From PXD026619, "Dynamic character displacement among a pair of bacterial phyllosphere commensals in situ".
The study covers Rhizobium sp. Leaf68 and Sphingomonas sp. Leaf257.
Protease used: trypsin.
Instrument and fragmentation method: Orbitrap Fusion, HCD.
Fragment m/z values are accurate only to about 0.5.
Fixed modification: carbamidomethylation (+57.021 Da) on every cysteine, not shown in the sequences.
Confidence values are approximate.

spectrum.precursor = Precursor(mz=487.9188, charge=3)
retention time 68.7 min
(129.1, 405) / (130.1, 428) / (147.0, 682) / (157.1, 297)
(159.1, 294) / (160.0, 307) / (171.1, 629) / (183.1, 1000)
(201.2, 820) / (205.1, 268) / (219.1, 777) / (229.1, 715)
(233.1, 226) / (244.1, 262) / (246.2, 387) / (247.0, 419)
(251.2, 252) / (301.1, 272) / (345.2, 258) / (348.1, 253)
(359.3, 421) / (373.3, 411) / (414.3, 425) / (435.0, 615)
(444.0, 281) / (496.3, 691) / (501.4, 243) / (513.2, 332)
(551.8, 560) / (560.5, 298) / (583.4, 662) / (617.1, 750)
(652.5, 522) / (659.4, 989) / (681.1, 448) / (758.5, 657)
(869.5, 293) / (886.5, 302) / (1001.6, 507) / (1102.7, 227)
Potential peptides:
1. LDMTDQVYHLVK (prob. 99%)
Chemical formula: C65H104N16O20S
Protein match: Transcription termination/antitermination protein NusG (nusG, A0ABU5LRY9)
Position in protein: 68-79
Precursor neutral mass: 1460.735 Da
Order not fixed by the main ion series: L1-D2
Peak labels: 129.1: y1-H2O, 147.0: y1, 201.2: a2, 229.1: b2, 246.2: y2, 359.3: y3, 444.0: y7^2, 496.3: y4, 501.4: y8^2, 551.8: y9^2, 617.1: y10^2, 659.4: y5, 758.5: y6, 869.5: y7-NH3, 886.5: y7, 1001.6: y8, 1102.7: y9